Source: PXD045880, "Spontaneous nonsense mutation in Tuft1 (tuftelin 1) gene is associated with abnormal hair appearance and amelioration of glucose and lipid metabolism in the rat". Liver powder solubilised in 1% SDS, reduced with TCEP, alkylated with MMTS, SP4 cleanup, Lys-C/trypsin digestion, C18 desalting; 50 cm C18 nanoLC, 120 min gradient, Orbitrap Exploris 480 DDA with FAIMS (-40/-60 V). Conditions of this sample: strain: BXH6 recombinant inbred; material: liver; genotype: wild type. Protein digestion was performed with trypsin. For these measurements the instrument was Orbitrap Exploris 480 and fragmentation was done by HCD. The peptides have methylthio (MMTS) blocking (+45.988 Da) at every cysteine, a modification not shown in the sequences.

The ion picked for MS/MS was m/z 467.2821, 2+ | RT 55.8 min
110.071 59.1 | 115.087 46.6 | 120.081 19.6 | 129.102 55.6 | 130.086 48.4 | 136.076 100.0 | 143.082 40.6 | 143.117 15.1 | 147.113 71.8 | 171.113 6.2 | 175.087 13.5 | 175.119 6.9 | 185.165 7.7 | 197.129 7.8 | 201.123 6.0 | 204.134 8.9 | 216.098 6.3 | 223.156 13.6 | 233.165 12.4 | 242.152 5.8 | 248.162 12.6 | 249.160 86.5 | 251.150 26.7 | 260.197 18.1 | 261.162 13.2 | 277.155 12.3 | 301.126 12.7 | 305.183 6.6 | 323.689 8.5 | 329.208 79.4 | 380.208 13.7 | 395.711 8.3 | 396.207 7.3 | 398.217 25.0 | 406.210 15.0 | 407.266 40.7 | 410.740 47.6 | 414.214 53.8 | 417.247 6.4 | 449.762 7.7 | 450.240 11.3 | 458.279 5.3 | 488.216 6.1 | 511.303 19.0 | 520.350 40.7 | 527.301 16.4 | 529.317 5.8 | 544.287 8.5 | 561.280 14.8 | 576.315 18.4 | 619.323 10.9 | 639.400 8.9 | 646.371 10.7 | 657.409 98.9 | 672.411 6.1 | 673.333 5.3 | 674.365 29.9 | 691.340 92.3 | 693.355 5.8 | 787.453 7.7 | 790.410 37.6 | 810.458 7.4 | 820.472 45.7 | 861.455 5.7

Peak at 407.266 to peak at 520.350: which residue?
Measured gap 113.084 versus residue mass 113.084: a match to leucine or isoleucine (L/I).

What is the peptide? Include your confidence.
- LYHLFLK	very strong, 99%

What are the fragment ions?
110.071 imm(H) | 120.081 imm(F) | 129.102 y1-H2O | 130.086 y1-NH3 | 136.076 imm(Y) | 147.113 y1 | 223.156 int HL-CO | 233.165 int LF-CO | 249.160 a2 | 251.150 int HL | 260.197 y2 | 261.162 int LF | 277.155 b2 | 329.208 y5++ | 396.207 b3-H2O | 398.217 int HLF | 407.266 y3 | 410.740 y6++ | 414.214 b3 | 458.279 precursor-H2O++ | 511.303 int HLFL | 520.350 y4 | 527.301 b4 | 561.280 int YHLF | 646.371 a5 | 657.409 y5 | 674.365 b5 | 787.453 b6 | 820.472 y6

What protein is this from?
Succinate--CoA ligase [GDP-forming] subunit beta, mitochondrial (Suclg2, A0A8I6AHY6), residues 238 to 244.